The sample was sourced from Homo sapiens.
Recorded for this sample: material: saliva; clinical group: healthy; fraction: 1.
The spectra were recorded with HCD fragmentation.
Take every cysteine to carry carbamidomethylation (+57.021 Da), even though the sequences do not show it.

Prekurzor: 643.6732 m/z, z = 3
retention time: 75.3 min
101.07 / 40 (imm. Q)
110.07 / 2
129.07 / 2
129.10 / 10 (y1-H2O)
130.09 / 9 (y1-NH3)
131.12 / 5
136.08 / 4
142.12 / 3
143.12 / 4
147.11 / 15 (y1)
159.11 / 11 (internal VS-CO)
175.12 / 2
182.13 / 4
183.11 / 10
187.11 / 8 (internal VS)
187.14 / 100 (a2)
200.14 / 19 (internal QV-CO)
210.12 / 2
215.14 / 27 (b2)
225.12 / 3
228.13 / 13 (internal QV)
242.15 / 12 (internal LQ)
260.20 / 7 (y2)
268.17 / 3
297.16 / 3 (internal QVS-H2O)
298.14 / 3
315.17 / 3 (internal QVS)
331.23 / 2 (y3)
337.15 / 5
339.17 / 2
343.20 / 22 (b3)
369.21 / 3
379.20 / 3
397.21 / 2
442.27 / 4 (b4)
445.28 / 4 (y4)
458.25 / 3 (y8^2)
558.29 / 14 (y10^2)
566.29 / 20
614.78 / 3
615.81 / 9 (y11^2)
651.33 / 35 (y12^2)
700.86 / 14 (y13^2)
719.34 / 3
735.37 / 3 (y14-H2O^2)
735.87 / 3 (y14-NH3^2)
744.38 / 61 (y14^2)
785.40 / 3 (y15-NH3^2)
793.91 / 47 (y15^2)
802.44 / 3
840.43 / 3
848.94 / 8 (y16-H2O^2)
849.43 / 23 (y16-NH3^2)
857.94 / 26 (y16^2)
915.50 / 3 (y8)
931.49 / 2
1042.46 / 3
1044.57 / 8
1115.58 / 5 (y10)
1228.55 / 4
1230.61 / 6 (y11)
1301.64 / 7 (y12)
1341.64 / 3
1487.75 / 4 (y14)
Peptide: TLQVSVADAEQRGENALK [very strong, 99%]
Precursor mass error: +0.8 ppm
Matched intensity: 83%
Bond coverage: 12 of 17
From protein: Keratin, type II cytoskeletal 4 (KRT4, P19013)
Protein positions: 378-395
Measured neutral mass: 1927.998 Da
Stretches of unproven order: T1-L2, A9-E10, Q11-E14